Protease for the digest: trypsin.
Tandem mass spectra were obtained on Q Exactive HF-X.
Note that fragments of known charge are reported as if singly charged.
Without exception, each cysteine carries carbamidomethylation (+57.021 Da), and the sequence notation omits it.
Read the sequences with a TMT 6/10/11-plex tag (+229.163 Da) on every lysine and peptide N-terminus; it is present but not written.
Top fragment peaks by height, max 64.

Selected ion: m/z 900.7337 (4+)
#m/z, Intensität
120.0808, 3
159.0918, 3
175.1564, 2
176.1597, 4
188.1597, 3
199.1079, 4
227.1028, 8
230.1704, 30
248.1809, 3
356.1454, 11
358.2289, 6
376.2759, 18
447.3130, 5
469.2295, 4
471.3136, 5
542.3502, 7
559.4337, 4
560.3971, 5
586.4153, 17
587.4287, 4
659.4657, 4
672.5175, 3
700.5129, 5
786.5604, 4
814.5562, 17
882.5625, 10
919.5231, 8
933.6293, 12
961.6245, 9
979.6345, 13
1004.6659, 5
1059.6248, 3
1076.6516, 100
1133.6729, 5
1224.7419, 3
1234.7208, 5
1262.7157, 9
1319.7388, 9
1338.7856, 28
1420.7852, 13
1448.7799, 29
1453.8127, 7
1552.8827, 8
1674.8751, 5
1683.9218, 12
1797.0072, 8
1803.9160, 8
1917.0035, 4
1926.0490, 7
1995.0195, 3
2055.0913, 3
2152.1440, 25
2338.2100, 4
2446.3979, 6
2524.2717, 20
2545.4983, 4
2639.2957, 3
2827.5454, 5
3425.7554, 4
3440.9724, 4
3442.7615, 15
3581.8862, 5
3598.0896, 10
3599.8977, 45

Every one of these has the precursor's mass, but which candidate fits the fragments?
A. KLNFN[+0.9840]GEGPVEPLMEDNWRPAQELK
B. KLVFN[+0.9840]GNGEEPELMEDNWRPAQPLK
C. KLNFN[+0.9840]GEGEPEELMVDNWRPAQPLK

Chosen: C (KLNFN[+0.9840]GEGEPEELMVDNWRPAQPLK). How many b and y ions match? 12 for A, 8 for B and 27 for C.

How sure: 0.99
Annotated peaks:
  120.0808 imm(F)
  159.0918 imm(W)
  199.1079 int. EP-CO
  227.1028 int. EP
  230.1704 intact tag
  356.1454 int. EPE
  376.2759 y1+
  469.2295 int. PEEL
  559.4337 a1+
  586.4153 y3+
  587.4287 b1+
  672.5175 a2+
  700.5129 b2+
  786.5604 a3+
  814.5562 b3+
  882.5625 y6+
  933.6293 a4+
  961.6245 b4+
  1059.6248 b5-NH3+
  1076.6516 b5+
  1133.6729 b6+
  1224.7419 y8+
  1234.7208 a7+
  1262.7157 b7+
  1319.7388 b8+
  1338.7856 y9+
  1420.7852 a9+
  1448.7799 b9+
  1453.8127 y10+
  1552.8827 y11+
  1674.8751 b11+
  1683.9218 y12+
  1797.0072 y13+
  1803.9160 b12+
  1917.0035 b13+
  1926.0490 y14+
  2055.0913 y15+
  2152.1440 y16+
  2338.2100 y18+
  2524.2717 y20+
  2639.2957 y21+
  3599.8977 precursor+